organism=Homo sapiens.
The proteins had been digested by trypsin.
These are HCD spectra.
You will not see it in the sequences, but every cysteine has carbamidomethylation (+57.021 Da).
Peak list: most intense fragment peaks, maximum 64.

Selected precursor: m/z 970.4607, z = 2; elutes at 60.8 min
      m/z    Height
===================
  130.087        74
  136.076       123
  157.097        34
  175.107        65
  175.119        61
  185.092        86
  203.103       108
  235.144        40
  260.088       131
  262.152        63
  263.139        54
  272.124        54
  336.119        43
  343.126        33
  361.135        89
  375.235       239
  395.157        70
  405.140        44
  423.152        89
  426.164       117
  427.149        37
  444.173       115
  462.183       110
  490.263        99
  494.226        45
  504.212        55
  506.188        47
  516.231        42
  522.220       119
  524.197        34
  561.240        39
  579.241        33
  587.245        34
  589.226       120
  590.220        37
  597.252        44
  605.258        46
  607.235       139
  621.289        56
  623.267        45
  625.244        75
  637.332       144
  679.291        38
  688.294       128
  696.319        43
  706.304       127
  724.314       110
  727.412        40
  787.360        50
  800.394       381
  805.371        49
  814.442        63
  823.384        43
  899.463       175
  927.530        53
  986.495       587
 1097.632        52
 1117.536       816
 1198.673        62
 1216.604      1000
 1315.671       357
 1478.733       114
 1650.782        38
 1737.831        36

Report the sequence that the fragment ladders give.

The neutral mass is 1938.907 Da for the 2+ precursor at m/z 970.4607.

We read the y series from the C-terminus, starting from water plus a proton (19.018):
y1 175.119: +156.101 = R
y2 262.152: +87.033 = S
y3 375.235: +113.083 = L/I
y4 490.263: +115.028 = D
y5 637.332: +147.069 = F
y6 800.394: +163.062 = Y
y7 899.463: +99.069 = V
y8 986.495: +87.032 = S
y9 1117.536: +131.041 = M
y10 1216.604: +99.068 = V
y11 1315.671: +99.067 = V
y12 1478.733: +163.062 = Y
y14 1650.782: +172.049 = a gap that fits D + G (order open)
y15 1737.831: +87.049 = S
Beyond the last y ion, up to the whole peptide (MH+): 202.08 = a gap that fits A + M, or T + T (order open)

b ions: N-terminus first, starting mass one proton (1.007):
b2 203.103: +202.096 = a gap that fits A + M, or T + T (order open)
b 462.183: +259.080 = a gap that fits C(+57.02) + V, or M + Q (order open)
b 625.244: +163.061 = Y
b 724.314: +99.070 = V
b 823.384: +99.070 = V

Combined: <202.096>S<172.049>YVVMSVYFDLSR. These steps give only the mass of each gap. L stands for leucine or isoleucine, which have the same mass.

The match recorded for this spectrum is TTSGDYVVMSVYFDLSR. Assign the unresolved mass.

TT weighs 202.095, for the gap of 202.096.
GD weighs 172.048, for the gap of 172.049.
Whole peptide: calculated 1938.903 Da, measured 1938.907.

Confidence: 0.99
Annotated peaks: y10 = 1216.604; y9 = 1117.536; y8 = 986.495; y6 = 800.394; y11 = 1315.671; y3 = 375.235; y7 = 899.463; y5 = 637.332; b6-18 = 607.235; int SGD = 260.088; b7-18 = 706.304; imm(Y) = 136.076; int YFD = 426.164; b5-18 = 444.173; y12 = 1478.733; b7 = 724.314; b5 = 462.183; b2 = 203.103; y4 = 490.263; int TSGD = 361.135; int SGDY = 423.152; b2-18 = 185.092; b6 = 625.244; a2 = 175.107; y2 = 262.152; y1 = 175.119; int YV = 263.139; b3-18 = 272.124; b8-18 = 805.371; a6 = 597.252; int GDY = 336.119; b8 = 823.384; a7 = 696.319; int YV-28 = 235.144; y14 = 1650.782; y15 = 1737.831